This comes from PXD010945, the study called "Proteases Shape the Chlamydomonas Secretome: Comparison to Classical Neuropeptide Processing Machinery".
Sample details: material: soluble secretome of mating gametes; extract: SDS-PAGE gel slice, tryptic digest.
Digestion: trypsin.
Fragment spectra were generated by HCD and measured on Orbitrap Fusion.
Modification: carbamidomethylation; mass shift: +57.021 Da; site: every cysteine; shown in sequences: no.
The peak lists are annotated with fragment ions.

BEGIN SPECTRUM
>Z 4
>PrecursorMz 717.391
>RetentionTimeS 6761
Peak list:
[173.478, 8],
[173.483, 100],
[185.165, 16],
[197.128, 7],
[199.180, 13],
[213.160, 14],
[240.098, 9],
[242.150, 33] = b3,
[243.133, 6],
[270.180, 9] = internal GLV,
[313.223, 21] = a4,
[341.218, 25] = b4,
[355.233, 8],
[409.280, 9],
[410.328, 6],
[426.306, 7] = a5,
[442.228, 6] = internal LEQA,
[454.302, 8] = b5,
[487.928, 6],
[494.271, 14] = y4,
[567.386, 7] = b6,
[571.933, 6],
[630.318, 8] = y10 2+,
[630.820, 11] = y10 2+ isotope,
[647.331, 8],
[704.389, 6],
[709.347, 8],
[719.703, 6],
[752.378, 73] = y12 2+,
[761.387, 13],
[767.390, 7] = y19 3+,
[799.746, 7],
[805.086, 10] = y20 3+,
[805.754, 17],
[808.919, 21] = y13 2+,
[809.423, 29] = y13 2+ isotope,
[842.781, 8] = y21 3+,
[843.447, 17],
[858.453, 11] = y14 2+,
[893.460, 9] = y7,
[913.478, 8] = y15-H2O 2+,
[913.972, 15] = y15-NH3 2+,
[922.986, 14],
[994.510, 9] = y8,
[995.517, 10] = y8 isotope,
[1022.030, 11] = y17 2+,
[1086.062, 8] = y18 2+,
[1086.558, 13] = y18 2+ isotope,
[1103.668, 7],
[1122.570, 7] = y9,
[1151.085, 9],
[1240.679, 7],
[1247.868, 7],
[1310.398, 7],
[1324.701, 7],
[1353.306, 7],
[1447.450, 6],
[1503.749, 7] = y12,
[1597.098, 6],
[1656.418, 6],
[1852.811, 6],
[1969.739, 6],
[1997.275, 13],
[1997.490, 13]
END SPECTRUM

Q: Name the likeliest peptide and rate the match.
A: {"AGLVLLEQAQQVLPFHQTYHVGYVR": 0.99}